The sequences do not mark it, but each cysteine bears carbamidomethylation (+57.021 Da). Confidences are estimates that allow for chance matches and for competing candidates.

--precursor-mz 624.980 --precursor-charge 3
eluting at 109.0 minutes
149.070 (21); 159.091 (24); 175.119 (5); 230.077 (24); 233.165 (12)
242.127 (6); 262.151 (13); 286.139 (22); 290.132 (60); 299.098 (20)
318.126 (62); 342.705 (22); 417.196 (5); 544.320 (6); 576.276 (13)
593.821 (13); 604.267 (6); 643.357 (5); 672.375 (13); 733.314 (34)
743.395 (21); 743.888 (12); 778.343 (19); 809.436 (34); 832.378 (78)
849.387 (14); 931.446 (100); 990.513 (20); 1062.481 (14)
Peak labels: y1 +R (175.12); y5 (544.32); y6 +Q (672.38); y7 +H (809.44); y10++ +TYL (593.82); y11++ +V (643.36); y13++ +AE (743.40); b2 +DN (230.08); b3-H2O (299.10)
Rank 1: DNSAAEVTYLHQGIAQR, high, 99%
Modified residues: none
Chemical formula: C79H125N25O28
Bonds covered: 8 of 16
Source protein: Small heat shock protein IbpA (ibpA, Q88LF1)
Position in protein: 82-98
Precursor neutral mass: 1871.918 Da
Stretches of unproven order: D1-N2, S3-A4, A5-E6, T8-L10, G13-Q16
Probable second peptide in the scan: WMVVEEENGR (2+, m/z 624.79): b2 (318.13); b3 (417.20); y5 (604.27); y6 (733.31); y7 (832.38); y8 (931.45)

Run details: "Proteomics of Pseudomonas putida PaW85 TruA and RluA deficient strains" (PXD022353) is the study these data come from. Material from Pseudomonas putida KT2440 was analysed. Recorded for this sample: strain: PaW85 (KT2440 isogenic); material: whole cells; genotype: wild type; medium: M9 glucose + casamino acids; time: mid-log phase. Protein digestion was performed with trypsin. The peptides were measured on LTQ Orbitrap XL.